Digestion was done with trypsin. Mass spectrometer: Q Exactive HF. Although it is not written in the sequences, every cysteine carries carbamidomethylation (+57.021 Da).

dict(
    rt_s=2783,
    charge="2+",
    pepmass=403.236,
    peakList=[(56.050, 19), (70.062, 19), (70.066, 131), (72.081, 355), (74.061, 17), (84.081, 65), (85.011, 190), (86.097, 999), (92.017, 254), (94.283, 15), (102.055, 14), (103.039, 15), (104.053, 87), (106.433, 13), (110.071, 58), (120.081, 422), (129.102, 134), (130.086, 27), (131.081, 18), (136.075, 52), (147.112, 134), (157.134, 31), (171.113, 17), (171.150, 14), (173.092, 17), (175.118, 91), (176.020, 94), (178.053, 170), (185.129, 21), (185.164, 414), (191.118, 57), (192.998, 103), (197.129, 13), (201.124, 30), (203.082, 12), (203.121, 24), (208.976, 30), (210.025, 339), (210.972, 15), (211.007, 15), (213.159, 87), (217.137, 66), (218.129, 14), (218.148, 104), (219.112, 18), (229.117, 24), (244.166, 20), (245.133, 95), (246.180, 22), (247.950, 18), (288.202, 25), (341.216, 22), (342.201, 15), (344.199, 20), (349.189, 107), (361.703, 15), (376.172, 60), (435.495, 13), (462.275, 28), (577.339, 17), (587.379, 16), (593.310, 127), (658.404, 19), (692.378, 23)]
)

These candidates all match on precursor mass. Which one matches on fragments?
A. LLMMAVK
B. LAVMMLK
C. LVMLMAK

C
Ion types: b and y; matched: 3 for A, 3 for B and 8 for C.

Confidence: very strong
Assignments:
72.081	imm(V)
84.081	imm(K-17)
86.097	imm(L/I)
104.053	imm(M)
129.102	y1-18
130.086	y1-17
147.112	y1
185.164	a2
201.124	y2-17
203.082	MA internal
213.159	b2
217.137	ML-28 internal
218.148	y2
245.133	ML internal
344.199	b3
349.189	y3
376.172	MLM internal
462.275	y4
593.310	y5
692.378	y6